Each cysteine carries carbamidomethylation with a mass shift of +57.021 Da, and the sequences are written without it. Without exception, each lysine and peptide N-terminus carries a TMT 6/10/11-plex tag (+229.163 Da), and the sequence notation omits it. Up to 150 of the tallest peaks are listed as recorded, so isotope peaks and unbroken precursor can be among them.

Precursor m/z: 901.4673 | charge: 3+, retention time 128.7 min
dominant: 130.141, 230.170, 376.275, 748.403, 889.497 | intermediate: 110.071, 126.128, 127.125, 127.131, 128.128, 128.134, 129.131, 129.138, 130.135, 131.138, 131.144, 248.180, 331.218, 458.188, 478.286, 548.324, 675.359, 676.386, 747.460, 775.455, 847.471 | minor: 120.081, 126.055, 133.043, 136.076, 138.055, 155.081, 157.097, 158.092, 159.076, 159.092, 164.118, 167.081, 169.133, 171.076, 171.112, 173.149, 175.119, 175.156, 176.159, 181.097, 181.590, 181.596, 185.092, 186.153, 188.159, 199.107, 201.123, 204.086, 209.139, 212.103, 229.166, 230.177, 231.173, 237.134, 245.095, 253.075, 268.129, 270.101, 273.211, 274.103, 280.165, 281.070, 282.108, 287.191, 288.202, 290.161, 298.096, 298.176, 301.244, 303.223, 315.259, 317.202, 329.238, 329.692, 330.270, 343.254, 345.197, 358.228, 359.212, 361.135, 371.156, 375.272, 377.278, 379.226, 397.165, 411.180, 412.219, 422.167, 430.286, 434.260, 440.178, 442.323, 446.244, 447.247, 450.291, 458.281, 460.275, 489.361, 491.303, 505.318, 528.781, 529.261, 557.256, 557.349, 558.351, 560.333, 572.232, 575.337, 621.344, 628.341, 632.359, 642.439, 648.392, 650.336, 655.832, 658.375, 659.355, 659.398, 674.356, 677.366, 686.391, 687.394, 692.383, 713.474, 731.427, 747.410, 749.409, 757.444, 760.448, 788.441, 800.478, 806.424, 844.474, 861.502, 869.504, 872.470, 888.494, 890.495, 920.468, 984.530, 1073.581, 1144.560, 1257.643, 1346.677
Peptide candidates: {"TFPTVNPSTGDVICHVAEGDK": "99%"}
Modifications: only the fixed ones; Calculated monoisotopic mass: 2701.3787 Da; Share of listed intensity explained: 74%; Residues whose order the peaks leave open: P7-S8, T9-D11
Fragment ions: 230.170: cleaved tag | 889.497: b6 | 130.141: reporter ion | 748.403: y5 | 376.275: y1 | 129.131: reporter ion | 131.144: reporter ion | 130.135: reporter ion | 128.134: reporter ion | 478.286: b2 | 129.138: reporter ion | 127.131: reporter ion | 775.455: b5 | 131.138: reporter ion | 331.218: b1 | 126.128: reporter ion | 847.471: y6 | 128.128: reporter ion | 676.386: b4 | 110.071: H immonium | 127.125: reporter ion | 548.324: y3 | 458.188: int PSTGD | 747.460: a5 | 298.096: int CH | 677.366: y4 | 1346.677: b11 | 450.291: a2 | 209.139: int HV-CO | 984.530: y7 | 658.375: b4-H2O | 861.502: a6 | 1144.560: y8 | 397.165: int CHV | 648.392: a4 | 303.223: a1 | 185.092: int PS | 237.134: int HV | 274.103: int TGD | 120.081: F immonium | 557.256: int PSTGDV | 460.275: b2-H2O | 412.219: int PTVN | 231.173: cleaved tag M+1 | 1073.581: b8 | 199.107: int PT | 167.081: int PS-H2O | 212.103: int NP | 181.097: int PT-H2O | 659.355: y4-H2O | 757.444: b5-H2O | 377.278: y1 M+1 | 411.180: int ICH | 171.112: int VA | 157.097: int PS-CO | 491.303: y2 | 133.043: C(cam) immonium | 890.495: b6 M+1 | 361.135: int STGD | 298.176: int PTV | 201.123: int TV | 159.076: int TG | 280.165: int PTV-H2O | 270.101: int CH-CO | 1257.643: y9 | 872.470: b6-NH3 | 575.337: b3 | 749.409: y5 M+1

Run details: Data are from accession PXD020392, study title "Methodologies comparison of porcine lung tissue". Sample source (organism): Sus scrofa domesticus. Experimental condition: material: lung tissue; tmt mix: control and hydrogen sulfide inhalation lung samples; fraction: fraction 4. Enzyme: trypsin. Which instrument and fragmentation? Orbitrap Fusion Lumos and HCD.